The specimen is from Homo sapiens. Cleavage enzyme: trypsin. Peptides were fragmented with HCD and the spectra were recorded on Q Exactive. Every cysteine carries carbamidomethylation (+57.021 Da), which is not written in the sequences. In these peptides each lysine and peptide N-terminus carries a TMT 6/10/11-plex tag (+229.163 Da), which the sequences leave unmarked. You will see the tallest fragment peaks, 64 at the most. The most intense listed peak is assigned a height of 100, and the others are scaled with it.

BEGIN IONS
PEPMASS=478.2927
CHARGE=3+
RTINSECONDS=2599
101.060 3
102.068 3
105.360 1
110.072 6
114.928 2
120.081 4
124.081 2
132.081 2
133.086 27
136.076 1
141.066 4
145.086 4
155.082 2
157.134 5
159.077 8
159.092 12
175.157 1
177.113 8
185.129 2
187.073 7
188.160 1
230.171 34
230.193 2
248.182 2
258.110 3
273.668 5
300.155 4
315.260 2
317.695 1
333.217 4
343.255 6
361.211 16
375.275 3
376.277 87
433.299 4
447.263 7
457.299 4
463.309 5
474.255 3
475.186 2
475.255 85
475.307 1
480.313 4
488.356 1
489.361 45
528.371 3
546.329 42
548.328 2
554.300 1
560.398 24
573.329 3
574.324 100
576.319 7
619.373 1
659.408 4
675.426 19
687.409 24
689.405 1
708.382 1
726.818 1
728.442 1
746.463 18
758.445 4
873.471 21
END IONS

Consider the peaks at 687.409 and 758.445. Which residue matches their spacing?
The interval measures 71.036 and matches alanine (A), residue mass 71.037.

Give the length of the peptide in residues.
A total of 9 residues.

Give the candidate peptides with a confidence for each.
MNVLADALK
Certainty: very high

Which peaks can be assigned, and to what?
m/z 376.277: y1
m/z 489.361: y2
m/z 560.398: y3
m/z 675.426: y4
m/z 746.463: y5
m/z 361.211: b1
m/z 475.255: b2
m/z 574.324: b3
m/z 687.409: b4
m/z 758.445: b5
m/z 873.471: b6
m/z 333.217: a1
m/z 447.263: a2
m/z 546.329: a3
m/z 157.134: internal LA-CO
m/z 159.077: internal AD-CO
m/z 185.129: internal LA
m/z 187.073: internal AD
m/z 258.110: internal ADA
m/z 300.155: internal LAD
m/z 230.171: whole tag

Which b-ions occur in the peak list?
b1, b2, b3, b4, b5 and b6.

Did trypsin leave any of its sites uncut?
The peptide contains none.

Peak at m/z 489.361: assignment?
Assignment for m/z 489.361: y2, i.e. the last 2 residues (LK), charge 1+.

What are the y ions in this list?
y1, y2, y3, y4 and y5.